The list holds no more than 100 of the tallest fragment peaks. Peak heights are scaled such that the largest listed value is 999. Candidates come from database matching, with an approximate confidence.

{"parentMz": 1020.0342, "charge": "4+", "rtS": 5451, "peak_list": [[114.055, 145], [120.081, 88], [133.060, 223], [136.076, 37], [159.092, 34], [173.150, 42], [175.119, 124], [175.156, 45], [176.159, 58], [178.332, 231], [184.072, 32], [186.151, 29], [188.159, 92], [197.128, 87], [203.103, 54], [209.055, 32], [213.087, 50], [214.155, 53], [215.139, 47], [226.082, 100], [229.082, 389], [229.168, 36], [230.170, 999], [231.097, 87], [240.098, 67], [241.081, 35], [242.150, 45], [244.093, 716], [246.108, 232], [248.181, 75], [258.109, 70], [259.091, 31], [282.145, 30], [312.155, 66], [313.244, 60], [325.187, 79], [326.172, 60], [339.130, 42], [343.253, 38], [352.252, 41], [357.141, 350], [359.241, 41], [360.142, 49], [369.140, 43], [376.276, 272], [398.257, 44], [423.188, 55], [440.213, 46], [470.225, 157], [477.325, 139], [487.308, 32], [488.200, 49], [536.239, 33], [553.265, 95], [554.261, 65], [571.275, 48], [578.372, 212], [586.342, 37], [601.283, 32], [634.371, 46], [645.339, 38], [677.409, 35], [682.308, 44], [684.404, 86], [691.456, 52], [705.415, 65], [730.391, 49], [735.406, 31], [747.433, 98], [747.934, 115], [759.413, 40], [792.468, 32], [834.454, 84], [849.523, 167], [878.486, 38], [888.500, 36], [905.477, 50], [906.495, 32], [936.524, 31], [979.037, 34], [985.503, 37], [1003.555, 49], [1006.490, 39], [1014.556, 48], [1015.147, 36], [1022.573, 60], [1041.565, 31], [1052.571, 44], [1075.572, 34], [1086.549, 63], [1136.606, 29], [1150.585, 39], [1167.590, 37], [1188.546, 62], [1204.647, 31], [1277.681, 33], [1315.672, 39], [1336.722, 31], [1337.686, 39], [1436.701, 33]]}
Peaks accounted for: {"y1 +K[TMT6plex]": 376.276, "y2 +T": 477.325, "y3 +T": 578.372, "y4 +I": 691.456, "y6 +GT": 849.523, "y9 +DGD": 1136.606, "y10++ +K[TMT6plex]": 747.433, "y12++ +FD": 878.486, "y19+++": 936.524, "b1 +[Acetyl]-A": 114.055, "b2 +D": 229.082, "b3 +Q": 357.141, "b4 +L": 470.225, "b5 +T": 571.275, "y8-H2O": 1003.555, "b3-H2O": 339.130, "b5-H2O": 553.265, "b6-H2O": 682.308, "TEE internal": 360.142, "TEEQ internal": 488.200, "DK[TMT6plex]DG internal": 645.339, "AEFK[TMT6plex] internal": 705.415, "imm F": 120.081, "whole tag": 230.170, "y10++ isotope": 747.934}
Candidate: [Acetyl]-ADQLTEEQIAEFK[TMT6plex]EAFSLFDK[TMT6plex]DGDGTITTK[TMT6plex] - probable
Mods: acetylation on the N-terminus, a TMT 6/10/11-plex tag on K13, a TMT 6/10/11-plex tag on K21 and a TMT 6/10/11-plex tag on K30
Monoisotopic mass: 4076.1086 Da
Precursor mass error: -0.2 ppm
Intensity explained: 44%
Backbone bonds with an ion: 14 of 29
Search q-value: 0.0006
Protein match: Calmodulin-1 (CALM1, P0DP23)
Protein's organism: Homo sapiens
Observed mass: 4076.108 Da
Order not shown by the fragments: E6-E11, F12-L18, F19-D20, D22-D24, G25-T26

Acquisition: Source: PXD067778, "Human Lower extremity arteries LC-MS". Organism(s): Homo sapiens. Sample details: material: lower extremity artery. Protease used: trypsin. Fragmentation was carried out by HCD, with TripleTOF 5600 as the instrument.